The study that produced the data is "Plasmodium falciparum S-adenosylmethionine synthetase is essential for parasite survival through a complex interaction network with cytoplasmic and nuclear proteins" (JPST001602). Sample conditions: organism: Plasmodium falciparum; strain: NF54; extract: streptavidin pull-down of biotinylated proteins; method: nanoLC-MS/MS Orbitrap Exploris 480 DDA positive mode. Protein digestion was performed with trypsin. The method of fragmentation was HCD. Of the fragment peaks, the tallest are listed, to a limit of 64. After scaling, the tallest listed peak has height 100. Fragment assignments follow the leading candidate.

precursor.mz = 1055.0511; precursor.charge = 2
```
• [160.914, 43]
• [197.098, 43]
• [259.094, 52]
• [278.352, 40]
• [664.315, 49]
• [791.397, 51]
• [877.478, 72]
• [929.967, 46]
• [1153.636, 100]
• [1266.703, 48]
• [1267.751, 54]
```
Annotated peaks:
mz,ion
877.48,y7
1153.64,y9
1266.70,y10
259.09,b2
Peptide matches:
- EEIVENEIYIFTNINIR [90%]
Theoretical neutral mass: 2108.0790 Da; Error: +4.1 ppm; Share of listed intensity explained: 45%; Neutral mass: 2108.088 Da